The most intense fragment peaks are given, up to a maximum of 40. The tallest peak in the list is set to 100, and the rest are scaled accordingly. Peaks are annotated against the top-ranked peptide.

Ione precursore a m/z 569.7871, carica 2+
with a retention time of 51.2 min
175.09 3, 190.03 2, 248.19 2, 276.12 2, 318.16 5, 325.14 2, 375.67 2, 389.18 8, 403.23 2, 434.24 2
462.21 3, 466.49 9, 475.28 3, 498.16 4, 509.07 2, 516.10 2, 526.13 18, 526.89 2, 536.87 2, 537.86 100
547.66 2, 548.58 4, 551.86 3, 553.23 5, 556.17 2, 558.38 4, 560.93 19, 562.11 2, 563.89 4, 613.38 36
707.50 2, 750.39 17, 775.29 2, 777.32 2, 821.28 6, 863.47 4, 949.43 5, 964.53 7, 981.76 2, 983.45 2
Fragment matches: 175.09 [y1+ +R] | 403.23 [y3+ +LD] | 516.10 [y4+ +L] | 613.38 [y5+ +P] | 750.39 [y6+ +H] | 375.67 [y6++] | 949.43 [y8+ +QA] | 475.28 [y8++] | 190.03 [b1+ +[+42.0106]-M[+15.9949]] | 318.16 [b2+ +Q] | 389.18 [b3+ +A] | 526.13 [b4+ +H] | 964.53 [b8+] | 466.49 [y8-H2O++] | 560.93 [parent-H2O++]
Peptide matches:
* [+42.0106]-M[+15.9949]QAHPLLDR (firm)
Modifications: acetylation on the N-terminus and oxidation on M1
Elemental formula: C48H79N15O15S
Monoisotopic mass: 1137.5601 Da
Precursor mass error: -0.4 ppm
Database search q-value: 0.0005
Organism: Paratrimastix pyriformis
Precursor neutral mass: 1137.560 Da
Order taken from the database: L7-D8

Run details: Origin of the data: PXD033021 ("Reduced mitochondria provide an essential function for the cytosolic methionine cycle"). Sampled organism(s): Paratrimastix pyriformis. The sample: material: cells; tmt channels: differential centrifugation subcellular fractions (LOPIT). Digestion was done with trypsin. Peptides were fragmented with CID and the spectra were recorded on Orbitrap Fusion. The fragment scans are low resolution (about ±0.5 m/z).